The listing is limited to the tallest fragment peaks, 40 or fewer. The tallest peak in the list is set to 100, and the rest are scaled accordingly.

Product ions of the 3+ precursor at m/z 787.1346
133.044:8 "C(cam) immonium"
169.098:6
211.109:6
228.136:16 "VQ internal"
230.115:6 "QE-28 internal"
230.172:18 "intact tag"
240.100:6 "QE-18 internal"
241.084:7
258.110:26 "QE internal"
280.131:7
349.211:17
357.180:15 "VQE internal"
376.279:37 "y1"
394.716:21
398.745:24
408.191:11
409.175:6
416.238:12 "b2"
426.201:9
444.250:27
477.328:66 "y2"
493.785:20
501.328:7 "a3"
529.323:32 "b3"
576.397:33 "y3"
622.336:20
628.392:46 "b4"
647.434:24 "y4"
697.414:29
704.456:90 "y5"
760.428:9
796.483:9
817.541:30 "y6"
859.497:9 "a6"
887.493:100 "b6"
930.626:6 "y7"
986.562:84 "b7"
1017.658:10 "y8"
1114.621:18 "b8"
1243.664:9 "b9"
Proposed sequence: [+229.1629]-DAIVC[+57.0215]VVQEVSLLGAVTK[+229.1629]
Probability correct: 0.99
Modifications: a TMT 6/10/11-plex tag on the N-terminus, carbamidomethylation on C5 and a TMT 6/10/11-plex tag on K18 | Formula: C99[13C]8H185N23[15N]2O31S | Precursor mass error: +9.4 ppm | Explained intensity: 76% | Backbone bonds with an ion: 15 of 17 | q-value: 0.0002 | Protein's organism: Desulfitobacterium hafniense | Residues whose order the peaks leave open: D1-A2, C5-V6

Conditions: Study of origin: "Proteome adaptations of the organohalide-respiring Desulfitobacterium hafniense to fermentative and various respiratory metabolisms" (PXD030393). Derived from Desulfitobacterium hafniense DCB-2. Sample conditions: strain: DCB-2; material: cells; extract: OFF-Gel peptide fraction; fraction: 01. Protease: trypsin. MS instrument: Orbitrap Fusion Lumos | fragmentation: HCD.